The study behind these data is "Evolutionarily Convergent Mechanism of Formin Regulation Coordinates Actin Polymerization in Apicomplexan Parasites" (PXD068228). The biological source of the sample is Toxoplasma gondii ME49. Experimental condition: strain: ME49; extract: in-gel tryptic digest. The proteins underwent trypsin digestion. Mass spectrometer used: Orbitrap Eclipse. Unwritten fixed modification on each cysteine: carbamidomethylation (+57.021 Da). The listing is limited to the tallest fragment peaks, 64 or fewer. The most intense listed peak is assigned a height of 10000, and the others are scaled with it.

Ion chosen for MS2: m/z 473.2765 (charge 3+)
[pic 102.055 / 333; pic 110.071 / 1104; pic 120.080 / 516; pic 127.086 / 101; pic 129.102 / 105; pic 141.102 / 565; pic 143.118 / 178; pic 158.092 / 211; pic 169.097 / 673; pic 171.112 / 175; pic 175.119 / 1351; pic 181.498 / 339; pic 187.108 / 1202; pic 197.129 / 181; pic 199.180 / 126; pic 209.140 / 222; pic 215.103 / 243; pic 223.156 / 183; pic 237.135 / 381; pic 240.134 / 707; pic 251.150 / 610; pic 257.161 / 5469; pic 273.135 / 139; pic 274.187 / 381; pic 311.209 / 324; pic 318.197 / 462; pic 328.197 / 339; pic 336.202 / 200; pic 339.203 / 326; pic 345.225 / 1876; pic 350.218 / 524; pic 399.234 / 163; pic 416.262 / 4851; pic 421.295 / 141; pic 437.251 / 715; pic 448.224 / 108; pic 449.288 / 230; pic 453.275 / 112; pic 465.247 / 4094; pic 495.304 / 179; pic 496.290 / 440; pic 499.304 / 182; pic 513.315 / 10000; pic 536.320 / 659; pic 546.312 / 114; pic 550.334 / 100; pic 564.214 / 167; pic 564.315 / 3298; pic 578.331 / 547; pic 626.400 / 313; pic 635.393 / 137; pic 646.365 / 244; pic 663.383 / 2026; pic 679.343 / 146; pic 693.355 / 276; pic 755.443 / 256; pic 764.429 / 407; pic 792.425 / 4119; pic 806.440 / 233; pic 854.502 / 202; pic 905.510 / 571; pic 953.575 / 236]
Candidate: DVLHVVELPAAVR
Probability: 0.99
Intensity explained: 91%
Bonds covered: 10 of 12
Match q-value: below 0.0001
From protein: WD domain, G-beta repeat-containing protein (TGME49_254500, S8GIK8)
Observed mass: 1416.808 Da
Stretches of unproven order: D1-V2, L3-H4
Peak assignments: 102.055 Imm-E; 110.071 Imm-H; 141.102 internal-PA-CO; 143.118 internal-AV-CO; 158.092 y1-NH3; 169.097 internal-PA; 171.112 internal-AV; 175.119 y1; 187.108 a2; 209.140 internal-HV-CO; 215.103 b2; 223.156 internal-LH-CO; 237.135 internal-HV; 240.134 internal-PAA; 251.150 internal-LH; 257.161 y5(2+); 274.187 y2; 328.197 y3-NH3; 336.202 internal-HVV; 339.203 internal-PAAV; 345.225 y3; 350.218 internal-VLH; 399.234 y4-NH3; 416.262 y4; 437.251 a4; 449.288 internal-VLHV; 465.247 b4; 496.290 y5-NH3; 513.315 y5; 536.320 a5; 564.315 b5; 626.400 y6; 635.393 a6; 663.383 b6; 755.443 y7; 764.429 a7; 792.425 b7; 905.510 b8; 953.575 y9